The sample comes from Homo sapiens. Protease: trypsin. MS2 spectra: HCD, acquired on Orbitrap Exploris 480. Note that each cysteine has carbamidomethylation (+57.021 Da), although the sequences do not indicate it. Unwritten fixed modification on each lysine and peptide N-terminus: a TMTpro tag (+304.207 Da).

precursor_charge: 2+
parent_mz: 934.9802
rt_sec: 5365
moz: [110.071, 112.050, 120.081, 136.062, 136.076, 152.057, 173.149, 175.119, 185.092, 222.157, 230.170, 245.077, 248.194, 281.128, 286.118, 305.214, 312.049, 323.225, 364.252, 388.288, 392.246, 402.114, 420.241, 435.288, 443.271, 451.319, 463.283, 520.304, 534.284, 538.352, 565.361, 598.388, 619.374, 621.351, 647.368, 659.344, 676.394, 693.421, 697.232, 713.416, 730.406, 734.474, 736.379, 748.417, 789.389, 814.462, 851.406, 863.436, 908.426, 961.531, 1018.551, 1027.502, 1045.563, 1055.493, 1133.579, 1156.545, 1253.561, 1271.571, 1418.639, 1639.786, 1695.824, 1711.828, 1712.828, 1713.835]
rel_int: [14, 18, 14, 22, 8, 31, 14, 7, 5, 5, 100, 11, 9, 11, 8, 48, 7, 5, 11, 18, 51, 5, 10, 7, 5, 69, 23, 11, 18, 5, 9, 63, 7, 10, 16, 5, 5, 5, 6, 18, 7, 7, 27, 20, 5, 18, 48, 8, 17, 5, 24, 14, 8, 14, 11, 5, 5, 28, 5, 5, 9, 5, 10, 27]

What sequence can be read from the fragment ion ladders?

For the precursor at m/z 934.9802 in charge state 2+, the neutral mass is 1867.946 Da.

Reading the y ions from the C-terminus, with water plus a proton (19.018) as the start:
y1 451.319: +432.301 = K(+304.21)
y2 598.388: +147.069 = F
y3 713.416: +115.028 = D
y4 814.462: +101.046 = T
y5 961.531: +147.069 = F
y6 1018.551: +57.020 = G
y7 1133.579: +115.028 = D
Between the last y ion and the whole peptide (MH+): 735.37 = a stretch of undetermined residues

The b series is read from the N-terminus and starts from a proton (1.007):
b1 392.246: +391.239 = S with the terminal +304.21
b2 463.283: +71.037 = A
b3 520.304: +57.021 = G
b4 621.351: +101.047 = T
b5 736.379: +115.028 = D
b6 851.406: +115.027 = D
b7 908.426: +57.020 = G
b8 1055.493: +147.067 = F
b9 1156.545: +101.052 = T
b10 1271.571: +115.026 = D
b11 1418.639: +147.068 = F
Final b -> MH+ less water: 432.30 = K(+304.21)

The match is SAGTDDGFTDFK (calculated mass 1867.945 Da).

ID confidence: 0.99
Fragment matches:
120.081,Imm-F
305.214,cleaved tag
364.252,a1
392.246,b1
435.288,a2
451.319,y1
463.283,b2
520.304,b3
598.388,y2
621.351,b4
713.416,y3
736.379,b5
814.462,y4
851.406,b6
908.426,b7
961.531,y5
1018.551,y6
1027.502,a8
1055.493,b8
1133.579,y7
1156.545,b9
1253.561,b10-H2O
1271.571,b10
1418.639,b11